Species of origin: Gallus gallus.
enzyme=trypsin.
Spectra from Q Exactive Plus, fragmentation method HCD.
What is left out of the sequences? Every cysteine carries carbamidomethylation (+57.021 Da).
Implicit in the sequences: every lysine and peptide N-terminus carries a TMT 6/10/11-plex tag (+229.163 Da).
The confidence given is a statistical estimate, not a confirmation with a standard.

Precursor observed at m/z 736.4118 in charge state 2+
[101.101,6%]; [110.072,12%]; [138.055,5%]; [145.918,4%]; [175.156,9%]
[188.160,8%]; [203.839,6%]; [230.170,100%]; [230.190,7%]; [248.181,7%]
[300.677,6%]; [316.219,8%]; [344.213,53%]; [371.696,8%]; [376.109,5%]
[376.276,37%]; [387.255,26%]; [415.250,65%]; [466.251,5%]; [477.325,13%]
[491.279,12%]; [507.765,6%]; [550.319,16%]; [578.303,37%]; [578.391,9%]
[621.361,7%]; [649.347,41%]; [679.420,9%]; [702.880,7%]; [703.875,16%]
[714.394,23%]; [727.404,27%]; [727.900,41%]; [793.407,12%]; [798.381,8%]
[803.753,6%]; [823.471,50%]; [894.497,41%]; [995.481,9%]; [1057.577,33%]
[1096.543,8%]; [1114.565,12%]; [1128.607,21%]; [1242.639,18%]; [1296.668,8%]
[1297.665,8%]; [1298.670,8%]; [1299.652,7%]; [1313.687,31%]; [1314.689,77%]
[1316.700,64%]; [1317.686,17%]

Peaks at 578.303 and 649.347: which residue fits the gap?
gap=71.044; residue=alanine (A); residue mass=71.037

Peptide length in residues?
Peptide length = 10 residues.

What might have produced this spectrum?
NAYASGTTTK, probability 0.99

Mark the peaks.
intact tag	230.170
a1+	316.219
b1+	344.213
y1+	376.276
a2+	387.255
b2+	415.250
y2+	477.325
a3+	550.319
b3+	578.303
b4+	649.347
y4+	679.420
prec-H2O++	727.404
prec-NH3++	727.900
b6+	793.407
y6+	823.471
y7+	894.497
b8+	995.481
y8+	1057.577
b9+	1096.543
y9+	1128.607